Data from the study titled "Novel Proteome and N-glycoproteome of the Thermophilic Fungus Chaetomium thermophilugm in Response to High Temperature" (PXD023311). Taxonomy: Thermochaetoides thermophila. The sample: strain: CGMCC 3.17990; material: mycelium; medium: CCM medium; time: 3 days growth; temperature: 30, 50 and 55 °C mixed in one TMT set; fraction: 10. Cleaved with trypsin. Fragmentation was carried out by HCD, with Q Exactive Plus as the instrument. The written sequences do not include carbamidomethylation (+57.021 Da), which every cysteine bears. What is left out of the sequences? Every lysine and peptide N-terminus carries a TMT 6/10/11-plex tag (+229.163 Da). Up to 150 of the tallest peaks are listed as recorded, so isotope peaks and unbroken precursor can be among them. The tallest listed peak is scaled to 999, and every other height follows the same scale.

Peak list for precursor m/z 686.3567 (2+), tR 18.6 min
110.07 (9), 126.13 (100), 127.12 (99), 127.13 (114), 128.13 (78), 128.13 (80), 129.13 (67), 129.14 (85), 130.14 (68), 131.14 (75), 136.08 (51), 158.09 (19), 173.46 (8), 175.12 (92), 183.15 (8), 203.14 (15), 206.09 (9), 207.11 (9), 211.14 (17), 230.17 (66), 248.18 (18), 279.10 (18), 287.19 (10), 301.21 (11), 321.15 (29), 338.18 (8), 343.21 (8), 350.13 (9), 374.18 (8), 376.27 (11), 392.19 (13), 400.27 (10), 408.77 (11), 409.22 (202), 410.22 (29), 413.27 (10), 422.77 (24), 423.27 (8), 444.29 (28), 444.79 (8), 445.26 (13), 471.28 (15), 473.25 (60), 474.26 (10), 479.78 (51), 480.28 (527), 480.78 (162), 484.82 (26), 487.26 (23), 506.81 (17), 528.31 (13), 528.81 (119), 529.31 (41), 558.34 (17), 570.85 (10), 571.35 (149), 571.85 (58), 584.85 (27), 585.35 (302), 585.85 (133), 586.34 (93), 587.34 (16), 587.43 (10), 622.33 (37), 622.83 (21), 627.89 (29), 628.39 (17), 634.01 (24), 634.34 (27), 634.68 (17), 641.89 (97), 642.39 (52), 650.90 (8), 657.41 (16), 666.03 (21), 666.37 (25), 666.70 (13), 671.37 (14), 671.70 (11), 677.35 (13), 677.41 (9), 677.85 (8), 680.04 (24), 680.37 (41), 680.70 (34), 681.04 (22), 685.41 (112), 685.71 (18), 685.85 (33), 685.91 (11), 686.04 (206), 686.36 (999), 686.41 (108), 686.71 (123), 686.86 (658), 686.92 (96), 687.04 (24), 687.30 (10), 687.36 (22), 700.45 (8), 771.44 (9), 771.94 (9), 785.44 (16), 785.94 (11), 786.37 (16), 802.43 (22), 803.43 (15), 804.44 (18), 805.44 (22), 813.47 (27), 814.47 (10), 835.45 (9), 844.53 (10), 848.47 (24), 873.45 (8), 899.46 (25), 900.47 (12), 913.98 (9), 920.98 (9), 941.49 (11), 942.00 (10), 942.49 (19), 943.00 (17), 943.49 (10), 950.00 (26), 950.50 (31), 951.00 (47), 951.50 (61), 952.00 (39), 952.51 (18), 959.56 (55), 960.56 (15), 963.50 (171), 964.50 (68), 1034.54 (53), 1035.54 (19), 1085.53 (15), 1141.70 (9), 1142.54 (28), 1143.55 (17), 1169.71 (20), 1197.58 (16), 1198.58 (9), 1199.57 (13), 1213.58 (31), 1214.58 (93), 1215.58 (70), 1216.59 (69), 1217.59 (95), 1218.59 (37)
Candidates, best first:
  GGEIVYDAYR	0.99
Molecular formula: C59[13C]4H95N14[15N]O19
Calculated mass: 1370.7033 Da
From protein: Uncharacterized protein (CTHT_0055930, G0SC49)
Position in protein: 381-390
Neutral mass: 1370.699 Da
Stretches of unproven order: G2-E3, V5-Y6
Assigned peaks: 126.13 = reporter; 127.12 = reporter; 127.13 = reporter; 128.13 = reporter; 128.13 = reporter; 129.13 = reporter; 129.14 = reporter; 130.14 = reporter; 131.14 = reporter; 136.08 = immonium Y; 158.09 = y1-NH3+; 175.12 = y1+; 230.17 = intact tag; 287.19 = b1+; 321.15 = y2-NH3+; 338.18 = y2+; 350.13 = YDA internal; 392.19 = y3-NH3+; 409.22 = y3+; 410.22 = y3+ isotope; 445.26 = a3+; 473.25 = b3+; 474.26 = b3+ isotope; 558.34 = a4+; 586.34 = b4+; 587.34 = b4+ isotope; 677.35 = precursor-H2O++; 677.85 = precursor-H2O++ isotope; 686.36 = precursor++; 686.86 = precursor++ isotope; 786.37 = y6+; 848.47 = b6+; 899.46 = y7+; 900.47 = y7+ isotope; 963.50 = b7+; 964.50 = b7+ isotope; 1034.54 = b8+; 1035.54 = b8+ isotope; 1085.53 = y9+